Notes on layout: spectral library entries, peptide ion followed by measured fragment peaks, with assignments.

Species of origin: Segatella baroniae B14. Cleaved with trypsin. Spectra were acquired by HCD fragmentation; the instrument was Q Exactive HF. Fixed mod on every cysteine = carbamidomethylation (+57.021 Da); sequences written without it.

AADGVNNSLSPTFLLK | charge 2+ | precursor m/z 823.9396
BEGIN PEAKS
MZ=115.087|INT=13 a2;
MZ=120.081|INT=12 imm. F;
MZ=129.102|INT=23 y1-H2O;
MZ=130.086|INT=16 y1-NH3;
MZ=136.075|INT=12;
MZ=143.081|INT=23 b2;
MZ=147.113|INT=27 y1;
MZ=169.134|INT=7;
MZ=175.119|INT=6;
MZ=197.128|INT=16;
MZ=226.119|INT=10;
MZ=229.093|INT=12 NN internal;
MZ=244.093|INT=16 ADG internal;
MZ=244.129|INT=12;
MZ=258.108|INT=13 b3;
MZ=260.197|INT=24 y2;
MZ=272.124|INT=23 DGV internal;
MZ=297.154|INT=12 NSL-H2O internal;
MZ=312.156|INT=8;
MZ=315.129|INT=43 b4;
MZ=315.167|INT=10 NSL internal;
MZ=316.128|INT=8;
MZ=325.150|INT=8;
MZ=328.165|INT=6 PTF-H2O internal;
MZ=343.160|INT=24 ADGV internal;
MZ=346.177|INT=10 PTF internal;
MZ=347.192|INT=12;
MZ=368.197|INT=12;
MZ=369.177|INT=12;
MZ=373.280|INT=21 y3;
MZ=386.206|INT=39 a5;
MZ=394.164|INT=6;
MZ=412.183|INT=11;
MZ=414.197|INT=16 b5;
MZ=415.194|INT=6 VNNS internal;
MZ=430.192|INT=8;
MZ=459.260|INT=17 PTFL internal;
MZ=460.273|INT=7;
MZ=465.213|INT=6;
MZ=520.350|INT=16 y4;
MZ=525.266|INT=8;
MZ=528.267|INT=6;
MZ=546.290|INT=13;
MZ=572.351|INT=8;
MZ=574.316|INT=9;
MZ=625.258|INT=10 b7-NH3;
MZ=659.378|INT=12;
MZ=703.364|INT=10;
MZ=712.280|INT=6;
MZ=718.450|INT=100 y6;
MZ=724.363|INT=6;
MZ=774.397|INT=30;
MZ=805.482|INT=95 y7;
MZ=887.484|INT=21;
MZ=918.564|INT=49 y8;
MZ=958.519|INT=32;
MZ=1005.597|INT=62 y9;
MZ=1069.550|INT=14;
MZ=1086.577|INT=24;
MZ=1102.626|INT=10;
MZ=1119.639|INT=42 y10;
MZ=1199.657|INT=17;
MZ=1216.659|INT=25 y11-NH3;
MZ=1233.683|INT=88 y11
END PEAKS
Estimated confidence: confident, 99%

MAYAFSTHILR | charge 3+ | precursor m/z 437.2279
BEGIN PEAKS
MZ=91.055|INT=7;
MZ=97.052|INT=2;
MZ=101.071|INT=3;
MZ=104.053|INT=56 imm. M;
MZ=110.071|INT=8 imm. H;
MZ=119.049|INT=4;
MZ=120.081|INT=42 imm. F;
MZ=127.087|INT=3;
MZ=130.068|INT=33;
MZ=136.075|INT=100 imm. Y;
MZ=158.063|INT=5;
MZ=162.091|INT=2;
MZ=175.090|INT=52 a2;
MZ=175.117|INT=16 y1;
MZ=189.102|INT=2;
MZ=191.117|INT=17 AF-CO internal;
MZ=203.085|INT=18 b2;
MZ=207.112|INT=70 AY-CO internal;
MZ=217.096|INT=2;
MZ=219.112|INT=6 AF internal;
MZ=235.107|INT=47 AY internal;
MZ=239.113|INT=3 TH internal;
MZ=251.149|INT=2 HI internal;
MZ=269.676|INT=15 y4²⁺;
MZ=288.135|INT=2;
MZ=288.202|INT=14 y2;
MZ=306.144|INT=13 AYA internal;
MZ=311.194|INT=3 y5-H2O²⁺;
MZ=318.144|INT=2;
MZ=320.200|INT=9 y5²⁺;
MZ=326.145|INT=4 STH internal;
MZ=337.154|INT=2;
MZ=345.704|INT=2;
MZ=352.197|INT=2 THI internal;
MZ=354.710|INT=3 y6-H2O²⁺;
MZ=363.716|INT=17 y6²⁺;
MZ=366.148|INT=3 b3;
MZ=382.175|INT=2 YAF internal;
MZ=401.286|INT=22 y3;
MZ=419.240|INT=2;
MZ=428.245|INT=5 y7-H2O²⁺;
MZ=439.229|INT=3 STHI internal;
MZ=454.758|INT=2;
MZ=463.764|INT=3 y8-H2O²⁺;
MZ=472.768|INT=21 y8²⁺;
MZ=521.320|INT=2 y4-NH3;
MZ=538.345|INT=26 y4;
MZ=544.250|INT=2;
MZ=554.301|INT=6 y9²⁺;
MZ=586.298|INT=3;
MZ=589.816|INT=3 y10²⁺;
MZ=639.393|INT=28 y5;
MZ=657.335|INT=3;
MZ=690.407|INT=3;
MZ=708.418|INT=3 y6-H2O;
MZ=709.405|INT=3 y6-NH3;
MZ=726.424|INT=72 y6;
MZ=855.479|INT=3 y7-H2O;
MZ=856.476|INT=3;
MZ=873.492|INT=53 y7;
MZ=926.523|INT=2 y8-H2O;
MZ=927.509|INT=2 y8-NH3;
MZ=944.529|INT=40 y8;
MZ=954.516|INT=2
END PEAKS
Estimated confidence: confident, 99%

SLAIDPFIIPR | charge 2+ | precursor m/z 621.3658
BEGIN PEAKS
MZ=86.097|INT=17 imm. L/I;
MZ=87.056|INT=2;
MZ=89.060|INT=1;
MZ=104.053|INT=1;
MZ=120.081|INT=5 imm. F;
MZ=128.107|INT=1;
MZ=129.103|INT=2;
MZ=130.065|INT=1;
MZ=130.086|INT=1;
MZ=136.076|INT=2;
MZ=147.113|INT=2;
MZ=157.133|INT=9 LA-CO internal;
MZ=159.092|INT=2;
MZ=173.128|INT=40 a2;
MZ=175.119|INT=2 y1;
MZ=185.128|INT=5 LA internal;
MZ=187.144|INT=2;
MZ=201.123|INT=39 b2;
MZ=217.135|INT=2 PF-CO internal;
MZ=227.139|INT=2;
MZ=229.118|INT=1 ID internal;
MZ=245.128|INT=3 PF internal;
MZ=248.160|INT=2;
MZ=255.145|INT=3 y2-NH3;
MZ=272.160|INT=33 b3;
MZ=288.203|INT=2;
MZ=300.155|INT=7 AID internal;
MZ=357.251|INT=2;
MZ=358.212|INT=4 PFI internal;
MZ=360.153|INT=2 DPF internal;
MZ=371.734|INT=9 y6²⁺;
MZ=385.254|INT=8 y3;
MZ=387.186|INT=2;
MZ=429.246|INT=1 y7²⁺;
MZ=471.296|INT=2 PFII internal;
MZ=473.239|INT=2 IDPF internal;
MZ=498.340|INT=6 y4;
MZ=500.269|INT=1 b5;
MZ=603.338|INT=2;
MZ=645.408|INT=6 y5;
MZ=702.415|INT=1;
MZ=742.461|INT=100 y6;
MZ=787.881|INT=1;
MZ=839.477|INT=1;
MZ=857.488|INT=23;
MZ=970.573|INT=10;
MZ=1041.609|INT=14 y9
END PEAKS
Estimated confidence: confident, 99%

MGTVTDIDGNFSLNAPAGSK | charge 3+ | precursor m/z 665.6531
BEGIN PEAKS
MZ=147.113|INT=2 y1;
MZ=169.097|INT=4;
MZ=173.128|INT=5;
MZ=183.149|INT=6;
MZ=189.069|INT=11 b2;
MZ=193.097|INT=9;
MZ=201.123|INT=4;
MZ=211.144|INT=7;
MZ=221.092|INT=6;
MZ=226.118|INT=3 PAG internal;
MZ=261.155|INT=7;
MZ=265.118|INT=4;
MZ=272.106|INT=6 b3-H2O;
MZ=282.181|INT=4;
MZ=290.116|INT=5 b3;
MZ=291.165|INT=6 y3;
MZ=293.113|INT=10;
MZ=307.110|INT=2;
MZ=310.212|INT=6;
MZ=313.149|INT=3 PAGS internal;
MZ=324.137|INT=5;
MZ=343.180|INT=3;
MZ=350.134|INT=8;
MZ=352.132|INT=31;
MZ=362.203|INT=3 y4;
MZ=371.176|INT=2 b4-H2O;
MZ=374.238|INT=5;
MZ=393.250|INT=2;
MZ=396.224|INT=5 LNAP internal;
MZ=397.207|INT=4;
MZ=414.235|INT=3;
MZ=426.270|INT=13;
MZ=441.246|INT=4 y5-H2O;
MZ=453.179|INT=9;
MZ=459.255|INT=36 y5;
MZ=478.304|INT=3;
MZ=481.174|INT=10;
MZ=524.321|INT=4;
MZ=525.303|INT=6;
MZ=530.293|INT=15 y6;
MZ=542.329|INT=87;
MZ=587.244|INT=3 b6-H2O;
MZ=591.386|INT=6;
MZ=605.258|INT=5 b6;
MZ=627.309|INT=5 y7-NH3;
MZ=641.398|INT=20;
MZ=644.336|INT=27 y7;
MZ=700.332|INT=3 b7-H2O;
MZ=705.429|INT=2;
MZ=754.483|INT=6;
MZ=757.420|INT=16 y8;
MZ=790.379|INT=2;
MZ=827.426|INT=2 y9-NH3;
MZ=833.362|INT=2 b8;
MZ=834.508|INT=3;
MZ=844.452|INT=22 y9;
MZ=851.534|INT=100;
MZ=951.560|INT=2;
MZ=962.566|INT=7;
MZ=980.576|INT=9;
MZ=987.418|INT=2;
MZ=991.520|INT=4 y10;
MZ=1004.430|INT=3 b10;
MZ=1200.659|INT=6
END PEAKS
Estimated confidence: confident, 99%

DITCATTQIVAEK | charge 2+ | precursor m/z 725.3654
BEGIN PEAKS
MZ=110.071|INT=15;
MZ=116.071|INT=10;
MZ=120.081|INT=17;
MZ=129.102|INT=47 y1-H2O;
MZ=130.086|INT=17 y1-NH3;
MZ=136.076|INT=31;
MZ=141.102|INT=11;
MZ=147.113|INT=31 y1;
MZ=169.097|INT=10;
MZ=175.119|INT=15;
MZ=183.149|INT=18;
MZ=185.165|INT=11;
MZ=201.123|INT=52 a2;
MZ=203.121|INT=25;
MZ=226.118|INT=15;
MZ=229.117|INT=17 b2;
MZ=231.117|INT=17;
MZ=240.096|INT=12;
MZ=260.196|INT=14;
MZ=262.086|INT=10;
MZ=274.187|INT=31;
MZ=285.133|INT=15;
MZ=347.192|INT=14 y3;
MZ=353.181|INT=11;
MZ=355.159|INT=9;
MZ=400.716|INT=11;
MZ=411.186|INT=12;
MZ=422.205|INT=16;
MZ=440.211|INT=10;
MZ=446.262|INT=12 y4;
MZ=456.250|INT=40;
MZ=487.247|INT=9;
MZ=515.242|INT=19;
MZ=529.784|INT=43;
MZ=539.282|INT=12;
MZ=560.339|INT=15;
MZ=565.309|INT=9;
MZ=579.322|INT=11;
MZ=614.315|INT=11;
MZ=644.839|INT=100;
MZ=675.367|INT=28;
MZ=707.359|INT=12;
MZ=729.344|INT=8;
MZ=762.387|INT=10;
MZ=774.435|INT=39;
MZ=780.399|INT=24;
MZ=788.449|INT=11 y7;
MZ=800.425|INT=58;
MZ=889.502|INT=21 y8;
MZ=895.427|INT=24;
MZ=901.425|INT=10;
MZ=911.494|INT=24;
MZ=960.535|INT=24 y9;
MZ=1010.561|INT=31;
MZ=1011.580|INT=9;
MZ=1029.483|INT=19;
MZ=1058.565|INT=18;
MZ=1093.559|INT=15;
MZ=1094.553|INT=16;
MZ=1120.570|INT=11 y10;
MZ=1142.564|INT=8;
MZ=1176.577|INT=9;
MZ=1221.608|INT=9 y11;
MZ=1288.669|INT=12
END PEAKS
Estimated confidence: confident, 99%

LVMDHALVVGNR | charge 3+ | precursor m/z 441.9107
BEGIN PEAKS
MZ=102.055|INT=5;
MZ=104.053|INT=5 imm. M;
MZ=110.072|INT=50 imm. H;
MZ=112.087|INT=5 imm. R-NH3;
MZ=120.081|INT=32;
MZ=129.102|INT=16;
MZ=130.086|INT=5;
MZ=136.076|INT=26;
MZ=147.113|INT=9;
MZ=155.118|INT=8;
MZ=156.076|INT=9;
MZ=157.133|INT=5;
MZ=158.092|INT=5 y1-NH3;
MZ=159.092|INT=11;
MZ=175.119|INT=25 y1;
MZ=181.109|INT=7 HA-CO internal;
MZ=185.165|INT=98 a2;
MZ=191.081|INT=10;
MZ=203.121|INT=7;
MZ=209.103|INT=21 HA internal;
MZ=213.159|INT=21 b2;
MZ=225.098|INT=8 DH-CO internal;
MZ=249.123|INT=5;
MZ=253.093|INT=19 DH internal;
MZ=272.135|INT=6 y2-NH3;
MZ=288.203|INT=7;
MZ=312.127|INT=6;
MZ=324.130|INT=12 DHA internal;
MZ=329.156|INT=10 y3-NH3;
MZ=346.183|INT=49 y3;
MZ=352.124|INT=8;
MZ=366.122|INT=19;
MZ=376.710|INT=5;
MZ=384.133|INT=40 MDH internal;
MZ=417.246|INT=6;
MZ=427.174|INT=6;
MZ=428.225|INT=7 y4-NH3;
MZ=430.234|INT=5;
MZ=430.735|INT=8;
MZ=433.253|INT=54 y8²⁺;
MZ=437.154|INT=6;
MZ=437.218|INT=5;
MZ=445.251|INT=80 y4;
MZ=455.164|INT=28;
MZ=483.206|INT=6;
MZ=490.766|INT=13 y9²⁺;
MZ=532.272|INT=18;
MZ=540.261|INT=5;
MZ=544.319|INT=77 y5;
MZ=547.282|INT=12 y10-H2O²⁺;
MZ=554.234|INT=10;
MZ=556.287|INT=33 y10²⁺;
MZ=568.253|INT=18;
MZ=596.284|INT=5 b5;
MZ=605.821|INT=22 y11²⁺;
MZ=639.307|INT=5;
MZ=657.403|INT=100 y6;
MZ=667.322|INT=29 b6;
MZ=718.353|INT=10;
MZ=728.441|INT=97 y7;
MZ=766.394|INT=7;
MZ=780.407|INT=12 b7;
MZ=865.498|INT=13 y8;
MZ=980.525|INT=11 y9
END PEAKS
Estimated confidence: confident, 99%